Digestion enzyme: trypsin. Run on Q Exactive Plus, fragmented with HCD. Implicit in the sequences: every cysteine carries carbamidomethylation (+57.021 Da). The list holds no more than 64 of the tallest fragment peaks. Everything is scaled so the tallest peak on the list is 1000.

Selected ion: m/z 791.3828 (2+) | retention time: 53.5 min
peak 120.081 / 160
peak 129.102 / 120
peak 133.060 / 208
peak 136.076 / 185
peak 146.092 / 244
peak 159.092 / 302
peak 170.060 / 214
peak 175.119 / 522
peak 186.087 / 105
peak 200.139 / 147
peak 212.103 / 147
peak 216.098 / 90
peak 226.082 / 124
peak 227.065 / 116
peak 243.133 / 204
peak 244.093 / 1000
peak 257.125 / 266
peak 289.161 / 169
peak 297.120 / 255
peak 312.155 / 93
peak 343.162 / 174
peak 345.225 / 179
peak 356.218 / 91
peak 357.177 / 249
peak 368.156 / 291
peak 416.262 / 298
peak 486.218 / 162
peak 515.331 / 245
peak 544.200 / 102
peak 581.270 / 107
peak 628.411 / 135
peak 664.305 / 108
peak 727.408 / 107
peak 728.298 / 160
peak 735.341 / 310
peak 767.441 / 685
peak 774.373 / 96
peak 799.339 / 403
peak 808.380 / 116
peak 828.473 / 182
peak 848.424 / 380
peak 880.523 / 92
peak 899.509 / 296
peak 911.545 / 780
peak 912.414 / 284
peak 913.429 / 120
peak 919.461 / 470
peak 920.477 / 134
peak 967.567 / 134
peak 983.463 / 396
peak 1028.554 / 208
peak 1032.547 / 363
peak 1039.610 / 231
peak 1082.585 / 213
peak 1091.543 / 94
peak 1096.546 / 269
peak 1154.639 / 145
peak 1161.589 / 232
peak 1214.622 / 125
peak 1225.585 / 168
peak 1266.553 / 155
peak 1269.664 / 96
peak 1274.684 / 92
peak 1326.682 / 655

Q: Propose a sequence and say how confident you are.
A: DQLELALAM[Oxidation]NYER
Confidence: very strong, 99%
Could also be: none found

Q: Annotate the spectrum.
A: 136.076 = immonium Y, 175.119 = y1, 216.098 = a2, 226.082 = b2-H2O, 227.065 = b2-NH3, 244.093 = b2, 356.218 = internal-LEL, 357.177 = b3, 486.218 = b4, 581.270 = y4, 664.305 = y5-CH4SO, 728.298 = y5, 735.341 = y6-CH4SO, 799.339 = y6, 848.424 = y7-CH4SO, 912.414 = y7, 919.461 = y8-CH4SO, 983.463 = y8, 1032.547 = y9-CH4SO, 1096.546 = y9, 1161.589 = y10-CH4SO, 1225.585 = y10

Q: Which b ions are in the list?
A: b2, b3 and b4.